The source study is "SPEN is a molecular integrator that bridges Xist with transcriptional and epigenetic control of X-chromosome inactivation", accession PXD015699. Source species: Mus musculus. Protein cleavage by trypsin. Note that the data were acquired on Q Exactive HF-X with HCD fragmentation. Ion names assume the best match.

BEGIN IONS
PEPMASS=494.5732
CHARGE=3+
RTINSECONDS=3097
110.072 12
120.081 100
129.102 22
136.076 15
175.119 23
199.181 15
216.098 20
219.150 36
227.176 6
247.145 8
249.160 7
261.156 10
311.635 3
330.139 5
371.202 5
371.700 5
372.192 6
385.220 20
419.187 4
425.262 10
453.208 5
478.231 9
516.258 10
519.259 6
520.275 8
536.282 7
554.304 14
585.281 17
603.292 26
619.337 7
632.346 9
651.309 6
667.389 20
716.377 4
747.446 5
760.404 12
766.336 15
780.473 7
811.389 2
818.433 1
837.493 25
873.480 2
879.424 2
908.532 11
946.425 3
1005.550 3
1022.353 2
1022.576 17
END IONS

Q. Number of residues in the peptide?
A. The peptide has 12 residues.

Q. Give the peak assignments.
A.
imm F 120.081
y1-H2O 129.102
y2 261.156
y3-H2O 371.202
y3-NH3 372.192
b3 385.220
b4 516.258
y4-NH3 519.259
y4 536.282
b5-H2O 585.281
b5 603.292
y5 651.309
b6 716.377
y6 766.336
y7 879.424
b8 946.425

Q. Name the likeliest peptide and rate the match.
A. {"RIDMSLDDFQNK": "99%"}
Probably co-isolated: VFSQNAGLLEHLR (3+, m/z 495.27): y1 175.119, b2 247.145, y3 425.262, y4 554.304, y5 667.389, y6 780.473, y7 837.493, y8 908.532, y9 1022.576